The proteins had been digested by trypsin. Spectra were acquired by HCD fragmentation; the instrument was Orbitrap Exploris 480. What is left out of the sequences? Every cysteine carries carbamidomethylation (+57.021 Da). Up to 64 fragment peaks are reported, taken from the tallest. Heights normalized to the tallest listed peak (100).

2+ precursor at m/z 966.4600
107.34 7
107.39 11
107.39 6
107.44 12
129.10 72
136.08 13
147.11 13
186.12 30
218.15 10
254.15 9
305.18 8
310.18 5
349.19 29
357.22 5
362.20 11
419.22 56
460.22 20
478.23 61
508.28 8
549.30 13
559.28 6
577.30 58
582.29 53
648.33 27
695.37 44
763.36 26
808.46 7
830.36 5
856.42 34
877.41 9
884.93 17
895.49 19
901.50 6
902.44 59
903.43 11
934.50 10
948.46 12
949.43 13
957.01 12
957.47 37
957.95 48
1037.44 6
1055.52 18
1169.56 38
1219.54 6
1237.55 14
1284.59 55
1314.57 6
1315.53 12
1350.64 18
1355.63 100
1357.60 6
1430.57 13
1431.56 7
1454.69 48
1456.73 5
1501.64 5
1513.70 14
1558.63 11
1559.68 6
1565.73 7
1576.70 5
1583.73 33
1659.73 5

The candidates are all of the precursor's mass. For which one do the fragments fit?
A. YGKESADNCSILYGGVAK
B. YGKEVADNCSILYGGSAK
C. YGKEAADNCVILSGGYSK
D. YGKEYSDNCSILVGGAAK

Candidate B. b and y ions with a match: 9 for A, 27 for B, 7 for C and 8 for D.

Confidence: almost certain, 99%
Annotation: 129.10: y1-H2O | 136.08: Imm-Y | 147.11: y1 | 186.12: internal GK | 218.15: y2 | 305.18: y3 | 349.19: b3 | 362.20: y4 | 419.22: y5 | 460.22: b4-H2O | 478.23: b4 | 549.30: a5 | 559.28: b5-H2O | 577.30: b5 | 582.29: y6 | 648.33: b6 | 695.37: y7 | 763.36: b7 | 808.46: y8 | 856.42: y16^2+ | 877.41: b8 | 884.93: y17^2+ | 895.49: y9 | 957.95: precursor-NH3^2+ | 1037.44: b9 | 1055.52: y10 | 1169.56: y11 | 1219.54: b11-H2O | 1237.55: b11 | 1284.59: y12 | 1350.64: b12 | 1355.63: y13 | 1454.69: y14 | 1513.70: b13 | 1565.73: y15-H2O | 1583.73: y15